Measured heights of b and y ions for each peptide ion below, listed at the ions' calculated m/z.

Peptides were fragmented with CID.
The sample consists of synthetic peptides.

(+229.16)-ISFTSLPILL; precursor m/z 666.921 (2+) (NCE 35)
245.186 | 7 [y2];
343.254 | 3 [b1];
455.323 | 72 [y4];
568.407 | 3 [y5];
577.355 | 1 [b3];
678.402 | 3 [b4];
765.434 | 3 [b5];
878.518 | 100 [b6];
1088.655 | 24 [b8]

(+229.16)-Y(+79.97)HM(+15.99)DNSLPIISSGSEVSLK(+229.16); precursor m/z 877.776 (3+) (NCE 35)
288.700 | 4 [y3²⁺];
376.276 | 70 [y1];
379.151 | 2 [b3²⁺];
402.755 | 4 [y5²⁺];
436.664 | 4 [b4²⁺];
446.271 | 3 [y6²⁺];
473.200 | 21 [b1];
474.782 | 8 [y7²⁺];
489.360 | 20 [y2];
493.686 | 6 [b5²⁺];
518.298 | 8 [y8²⁺];
537.202 | 7 [b6²⁺];
561.814 | 9 [y9²⁺];
576.392 | 81 [y3];
593.744 | 23 [b7²⁺];
610.259 | 12 [b2];
618.356 | 10 [y10²⁺];
642.270 | 26 [b8²⁺];
675.460 | 51 [y4];
698.812 | 92 [b9²⁺];
723.424 | 73 [y12²⁺];
755.354 | 100 [b10²⁺];
757.294 | 10 [b3];
779.966 | 12 [y13²⁺];
798.870 | 43 [b11²⁺];
804.503 | 37 [y5];
823.482 | 83 [y14²⁺];
842.386 | 97 [b12²⁺];
870.897 | 10 [b13²⁺];
891.535 | 17 [y6];
914.413 | 7 [b14²⁺];
938.017 | 5 [y16²⁺];
948.556 | 37 [y7];
978.934 | 71 [b15²⁺];
986.364 | 8 [b5];
1011.535 | 5 [y17²⁺];
1028.468 | 100 [b16²⁺];
1035.588 | 37 [y8];
1071.984 | 17 [b17²⁺];
1073.396 | 4 [b6];
1080.064 | 29 [y18²⁺];
1122.620 | 75 [y9];
1128.526 | 21 [b18²⁺];
1186.480 | 41 [b7];
1235.704 | 37 [y10];
1283.533 | 6 [b8];
1348.788 | 4 [y11];
1396.617 | 12 [b9];
1445.841 | 25 [y12];
1509.701 | 5 [b10];
1558.925 | 2 [y13];
1596.733 | 37 [b11]

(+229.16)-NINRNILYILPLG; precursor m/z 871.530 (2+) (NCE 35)
286.176 | 8 [y3];
399.260 | 5 [y4];
534.330 | 3 [b7²⁺];
615.861 | 10 [b8²⁺];
643.385 | 2 [y11²⁺];
672.404 | 31 [b9²⁺];
675.408 | 3 [y6];
699.927 | 2 [y12²⁺];
727.441 | 2 [b4];
728.945 | 100 [b10²⁺];
777.472 | 23 [b11²⁺];
788.492 | 2 [y7];
834.014 | 37 [b12²⁺];
841.484 | 4 [b5];
954.568 | 1 [b6];
1067.652 | 4 [b7];
1230.716 | 4 [b8];
1343.800 | 11 [b9];
1398.847 | 1 [y12];
1456.884 | 29 [b10]

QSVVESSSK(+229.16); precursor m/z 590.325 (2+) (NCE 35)
216.098 | 4 [b2];
315.166 | 10 [b3];
376.276 | 100 [y1];
383.711 | 3 [y5²⁺];
414.235 | 10 [b4];
433.245 | 13 [y6²⁺];
463.308 | 34 [y2];
482.779 | 3 [y7²⁺];
526.295 | 26 [y8²⁺];
543.277 | 17 [b5];
550.340 | 43 [y3];
630.309 | 5 [b6];
637.372 | 57 [y4];
717.341 | 6 [b7];
766.414 | 43 [y5];
804.373 | 4 [b8];
865.483 | 22 [y6];
964.551 | 5 [y7]

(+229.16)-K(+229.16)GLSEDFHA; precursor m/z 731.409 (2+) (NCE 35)
227.114 | 5 [y2];
374.182 | 9 [y3];
422.786 | 1 [b4²⁺];
487.308 | 6 [b5²⁺];
489.209 | 3 [y4];
544.821 | 83 [b6²⁺];
587.428 | 8 [b1];
618.252 | 48 [y5];
644.450 | 5 [b2];
686.885 | 100 [b8²⁺];
705.284 | 5 [y6];
757.534 | 4 [b3];
818.368 | 1 [y7];
844.566 | 3 [b4];
875.389 | 4 [y8];
973.608 | 9 [b5];
1088.635 | 46 [b6];
1235.704 | 26 [b7]

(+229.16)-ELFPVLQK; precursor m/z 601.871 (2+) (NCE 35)
275.171 | 5 [y2];
359.213 | 7 [b1];
388.255 | 10 [y3];
422.768 | 2 [y7²⁺];
472.297 | 12 [b2];
487.324 | 100 [y4];
584.377 | 27 [y5];
619.365 | 54 [b3];
716.418 | 13 [b4];
731.445 | 22 [y6];
815.486 | 46 [b5];
844.529 | 2 [y7];
928.570 | 31 [b6];
1056.629 | 15 [b7]

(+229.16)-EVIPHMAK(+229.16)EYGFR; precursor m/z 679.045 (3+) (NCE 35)
322.187 | 5 [y2];
359.213 | 21 [b1];
379.209 | 3 [y3];
403.242 | 15 [b5²⁺];
458.281 | 44 [b2];
468.762 | 4 [b6²⁺];
504.281 | 5 [b7²⁺];
514.790 | 7 [y6²⁺];
542.272 | 50 [y4];
550.309 | 16 [y7²⁺];
571.365 | 83 [b3];
615.829 | 25 [y8²⁺];
668.418 | 12 [b4];
671.315 | 4 [y5];
682.910 | 4 [b8²⁺];
684.358 | 5 [y9²⁺];
732.885 | 100 [y10²⁺];
747.431 | 67 [b9²⁺];
789.427 | 13 [y11²⁺];
805.477 | 11 [b5];
838.961 | 21 [y12²⁺];
857.474 | 8 [b11²⁺];
931.008 | 32 [b12²⁺];
936.517 | 5 [b6];
1007.555 | 2 [b7];
1028.573 | 7 [y6];
1099.610 | 9 [y7];
1230.650 | 6 [y8];
1464.762 | 8 [y10]